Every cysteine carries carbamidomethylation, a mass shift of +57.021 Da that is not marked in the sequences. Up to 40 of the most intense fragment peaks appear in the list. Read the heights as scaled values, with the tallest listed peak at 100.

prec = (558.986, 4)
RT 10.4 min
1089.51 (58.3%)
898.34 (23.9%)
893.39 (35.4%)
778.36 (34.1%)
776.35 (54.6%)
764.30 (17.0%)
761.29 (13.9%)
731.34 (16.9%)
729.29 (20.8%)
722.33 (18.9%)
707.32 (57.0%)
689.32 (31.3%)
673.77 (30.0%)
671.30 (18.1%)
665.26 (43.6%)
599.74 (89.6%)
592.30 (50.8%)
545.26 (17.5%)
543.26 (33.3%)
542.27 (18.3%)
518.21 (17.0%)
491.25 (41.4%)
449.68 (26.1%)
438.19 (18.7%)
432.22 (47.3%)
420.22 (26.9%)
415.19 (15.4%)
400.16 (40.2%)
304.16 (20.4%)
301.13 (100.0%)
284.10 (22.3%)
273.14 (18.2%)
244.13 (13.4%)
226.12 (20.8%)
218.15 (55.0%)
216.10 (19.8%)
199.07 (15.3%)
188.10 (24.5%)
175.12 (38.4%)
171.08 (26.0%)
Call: YHHMQDRDDMQSEQQER
Estimated confidence: firm, 99%
Mods: none
Chemical formula: C88H133N31O34S2
Calculated mass: 2231.9073 Da
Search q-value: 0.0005
Measured neutral mass: 2231.915 Da
Residues the ladder does not order: Y1-H2, M4-D9, E13-Q14
Labelled peaks: 175.12 y1, 273.14 a2, 301.13 b2, 304.16 y2, 400.16 b9+++, 415.19 y3-NH3, 432.22 y3, 438.19 b3, 518.21 internal RDDM, 542.27 y4-H2O, 599.74 b9++, 665.26 b10++, 689.32 y5, 729.29 b11++, 764.30 b12-NH3++, 776.35 y6
Probably co-isolated: NTEDKPVDADTASDAK/3 at m/z 559.59, with 216.10 b2, 218.15 y2, 491.25 y5, 707.32 y7, 778.36 y8, 893.39 y9, 1089.51 y11

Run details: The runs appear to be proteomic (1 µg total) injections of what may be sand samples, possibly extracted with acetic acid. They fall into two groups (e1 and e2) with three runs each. Digested with trypsin. Dissociation method: HCD.